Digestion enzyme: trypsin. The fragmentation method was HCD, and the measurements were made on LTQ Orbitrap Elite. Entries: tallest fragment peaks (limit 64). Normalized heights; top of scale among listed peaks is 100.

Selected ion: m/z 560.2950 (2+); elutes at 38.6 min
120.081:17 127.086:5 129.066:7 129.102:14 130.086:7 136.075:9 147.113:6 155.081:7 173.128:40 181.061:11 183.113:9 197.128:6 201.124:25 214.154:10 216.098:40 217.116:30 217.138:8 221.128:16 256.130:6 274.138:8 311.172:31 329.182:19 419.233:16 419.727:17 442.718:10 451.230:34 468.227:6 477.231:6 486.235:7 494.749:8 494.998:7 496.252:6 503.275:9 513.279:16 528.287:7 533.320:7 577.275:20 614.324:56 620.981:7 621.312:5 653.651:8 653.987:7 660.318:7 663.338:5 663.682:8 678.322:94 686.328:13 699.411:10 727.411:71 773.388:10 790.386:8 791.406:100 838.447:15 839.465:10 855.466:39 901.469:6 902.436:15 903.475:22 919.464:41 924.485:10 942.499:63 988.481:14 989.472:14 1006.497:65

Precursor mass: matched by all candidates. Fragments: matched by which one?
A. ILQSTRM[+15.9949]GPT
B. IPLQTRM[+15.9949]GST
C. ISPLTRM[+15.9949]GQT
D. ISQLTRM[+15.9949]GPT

Answer: D

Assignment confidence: confident, 99%
Fragment matches: 217.116 is y2, 274.138 is y3, 577.275 is y5, 678.322 is y6, 791.406 is y7, 919.464 is y8, 1006.497 is y9, 201.124 is b2, 329.182 is b3, 699.411 is b6, 903.475 is b8, 256.130 is y3-H2O, 513.279 is y5-CH4SO, 614.324 is y6-CH4SO, 660.318 is y6-H2O, 727.411 is y7-CH4SO, 773.388 is y7-H2O, 855.466 is y8-CH4SO, 901.469 is y8-H2O, 902.436 is y8-NH3, 451.230 is y8-H2O++, 942.499 is y9-CH4SO, 988.481 is y9-H2O, 989.472 is y9-NH3, 494.749 is y9-H2O++, 183.113 is b2-H2O, 311.172 is b3-H2O, 173.128 is a2, 127.086 is internal GP-CO, 155.081 is internal GP, 216.098 is internal SQ